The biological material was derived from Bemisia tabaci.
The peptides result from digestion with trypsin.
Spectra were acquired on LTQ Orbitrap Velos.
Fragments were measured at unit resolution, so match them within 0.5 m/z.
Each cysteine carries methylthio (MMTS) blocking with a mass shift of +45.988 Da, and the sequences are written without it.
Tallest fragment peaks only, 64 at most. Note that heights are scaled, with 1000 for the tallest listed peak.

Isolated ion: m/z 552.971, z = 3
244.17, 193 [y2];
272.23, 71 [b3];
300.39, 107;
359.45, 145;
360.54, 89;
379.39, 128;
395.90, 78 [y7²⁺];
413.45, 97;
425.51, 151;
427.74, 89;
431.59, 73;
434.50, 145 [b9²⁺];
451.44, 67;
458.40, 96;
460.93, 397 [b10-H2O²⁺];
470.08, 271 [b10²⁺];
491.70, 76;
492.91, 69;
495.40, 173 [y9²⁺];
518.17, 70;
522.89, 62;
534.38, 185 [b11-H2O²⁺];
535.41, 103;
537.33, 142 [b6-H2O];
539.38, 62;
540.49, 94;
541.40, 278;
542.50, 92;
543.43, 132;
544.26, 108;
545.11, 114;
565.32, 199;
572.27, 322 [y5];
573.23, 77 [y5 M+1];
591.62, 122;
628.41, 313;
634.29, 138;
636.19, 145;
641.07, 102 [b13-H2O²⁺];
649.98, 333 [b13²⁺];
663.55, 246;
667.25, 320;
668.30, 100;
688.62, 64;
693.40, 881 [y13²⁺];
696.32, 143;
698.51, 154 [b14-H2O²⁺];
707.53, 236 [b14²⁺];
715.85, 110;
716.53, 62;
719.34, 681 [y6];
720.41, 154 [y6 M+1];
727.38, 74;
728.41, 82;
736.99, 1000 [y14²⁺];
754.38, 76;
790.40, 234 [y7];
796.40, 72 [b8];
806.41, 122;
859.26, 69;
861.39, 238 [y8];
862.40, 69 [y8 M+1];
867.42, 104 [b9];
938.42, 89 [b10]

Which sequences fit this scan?
ALSPSVLQAAFNVDPK
Match probability: 99%

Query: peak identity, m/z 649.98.
The identity of the m/z 649.98 peak is b13²⁺: the first 13 residues (ALSPSVLQAAFNV), charge 2+.